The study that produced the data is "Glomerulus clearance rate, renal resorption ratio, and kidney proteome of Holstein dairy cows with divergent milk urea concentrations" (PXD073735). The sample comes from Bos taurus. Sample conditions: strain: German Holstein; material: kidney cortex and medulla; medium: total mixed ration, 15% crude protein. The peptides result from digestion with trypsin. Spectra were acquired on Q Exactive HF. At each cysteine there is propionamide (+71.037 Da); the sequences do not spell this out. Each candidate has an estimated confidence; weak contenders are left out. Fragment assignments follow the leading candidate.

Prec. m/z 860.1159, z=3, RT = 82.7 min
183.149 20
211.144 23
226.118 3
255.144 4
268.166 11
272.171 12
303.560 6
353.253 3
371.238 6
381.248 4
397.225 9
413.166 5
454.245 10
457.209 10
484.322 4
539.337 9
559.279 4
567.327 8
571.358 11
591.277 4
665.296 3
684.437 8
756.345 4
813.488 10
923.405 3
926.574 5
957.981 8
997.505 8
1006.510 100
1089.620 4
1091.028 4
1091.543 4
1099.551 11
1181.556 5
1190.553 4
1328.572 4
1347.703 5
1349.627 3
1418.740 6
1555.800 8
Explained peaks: y2 +PR = 272.17, y3 +V = 371.24, y4 +L = 484.32, y5 +S = 571.36, y6 +I = 684.44, y7 +E = 813.49, y8 +L = 926.57, y9 +Y = 1089.62, y11 +EE = 1347.70, y12 +A = 1418.74, y13 +H = 1555.80, y16(2+) +PFN[+0.9840] = 957.98, y17(2+) +P = 1006.51, y18(2+) +W = 1099.55, b3 +GLP = 268.17, b4 +L = 381.25, b5 +W = 567.33, y2-NH3 = 255.14, y17-H2O(2+) = 997.51, y18-NH3(2+) = 1091.03, a4 = 353.25, int. LP-CO = 183.15, int. LP = 211.14, int. PLW = 397.23, int. PPFN[+0.9840] = 457.21
Peptide matches:
1. GLPLWPPFN[+0.9840]HAEEYLEISLVPR (95%)
Mods: deamidation on N9
Molecular formula: C123H180N28O33
Mass error: -0.3 ppm
Protein: Carboxylic ester hydrolase (CES3, F1MI11)
Neutral mass: 2577.326 Da
Order taken from the database: G1-P3, P7-N9, P21-R22